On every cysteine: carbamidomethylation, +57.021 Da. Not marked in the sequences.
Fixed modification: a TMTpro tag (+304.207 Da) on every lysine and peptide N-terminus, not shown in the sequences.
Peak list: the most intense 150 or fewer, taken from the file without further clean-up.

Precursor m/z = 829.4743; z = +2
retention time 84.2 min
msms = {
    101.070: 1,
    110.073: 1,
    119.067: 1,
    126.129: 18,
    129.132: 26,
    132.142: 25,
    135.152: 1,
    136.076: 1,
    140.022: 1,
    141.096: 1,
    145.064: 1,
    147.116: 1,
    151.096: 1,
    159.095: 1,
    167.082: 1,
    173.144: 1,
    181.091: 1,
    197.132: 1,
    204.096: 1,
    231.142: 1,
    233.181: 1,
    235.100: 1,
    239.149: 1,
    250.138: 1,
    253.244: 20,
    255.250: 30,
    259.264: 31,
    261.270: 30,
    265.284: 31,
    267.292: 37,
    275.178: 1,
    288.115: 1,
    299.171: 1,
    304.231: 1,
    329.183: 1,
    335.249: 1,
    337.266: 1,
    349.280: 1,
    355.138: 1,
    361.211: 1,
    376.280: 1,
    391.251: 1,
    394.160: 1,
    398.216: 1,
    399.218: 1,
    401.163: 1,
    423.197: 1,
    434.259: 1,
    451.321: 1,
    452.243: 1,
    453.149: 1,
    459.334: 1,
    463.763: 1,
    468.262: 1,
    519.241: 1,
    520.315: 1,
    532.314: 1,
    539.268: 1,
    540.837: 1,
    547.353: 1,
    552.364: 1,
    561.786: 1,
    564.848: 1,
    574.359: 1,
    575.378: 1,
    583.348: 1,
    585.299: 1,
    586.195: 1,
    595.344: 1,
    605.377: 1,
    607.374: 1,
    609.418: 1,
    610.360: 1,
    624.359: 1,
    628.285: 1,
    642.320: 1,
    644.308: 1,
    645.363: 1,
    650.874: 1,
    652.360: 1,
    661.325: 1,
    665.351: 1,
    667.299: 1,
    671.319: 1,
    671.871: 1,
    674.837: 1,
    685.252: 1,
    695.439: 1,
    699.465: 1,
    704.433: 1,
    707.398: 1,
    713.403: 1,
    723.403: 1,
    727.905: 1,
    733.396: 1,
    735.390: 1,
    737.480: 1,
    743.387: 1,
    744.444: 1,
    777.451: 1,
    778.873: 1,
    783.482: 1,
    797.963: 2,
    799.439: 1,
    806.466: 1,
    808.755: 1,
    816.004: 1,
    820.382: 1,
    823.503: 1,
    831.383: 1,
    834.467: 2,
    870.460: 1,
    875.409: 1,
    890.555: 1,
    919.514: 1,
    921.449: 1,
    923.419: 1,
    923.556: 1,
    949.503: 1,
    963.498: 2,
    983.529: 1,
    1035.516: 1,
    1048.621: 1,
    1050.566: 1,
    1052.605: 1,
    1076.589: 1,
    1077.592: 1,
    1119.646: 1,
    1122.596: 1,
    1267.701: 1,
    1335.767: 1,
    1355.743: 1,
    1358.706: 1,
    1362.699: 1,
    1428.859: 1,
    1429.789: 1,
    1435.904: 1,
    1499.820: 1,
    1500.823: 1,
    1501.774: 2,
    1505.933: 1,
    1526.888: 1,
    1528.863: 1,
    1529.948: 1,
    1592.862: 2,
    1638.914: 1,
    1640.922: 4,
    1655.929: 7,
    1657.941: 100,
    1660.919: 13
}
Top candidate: SQSQVELMK (0.75); alternatively none of these (0.25)
Neutral mass: 1656.934 Da
Fragment annotation: prec (1657.94), reporter (129.13), reporter (132.14), reporter (126.13), b5 (834.47), b6 (963.50), y4-H2O (806.47), y5 (923.56), b4 (735.39), y1 (451.32), y3 (695.44), b7 (1076.59), reporter (135.15), a4 (707.40), b7 13C (1077.59), imm(Q) (101.07)

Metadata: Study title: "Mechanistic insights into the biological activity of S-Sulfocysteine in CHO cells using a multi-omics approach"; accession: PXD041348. Sample source (organism): Cricetulus griseus. Conditions of this sample: run type: fraction series; strain: CHO-K1 GS; material: cells; extract: tryptic peptides, high pH reversed-phase fraction; fraction: fraction 3. Digest: trypsin. Data acquired on timsTOF Pro.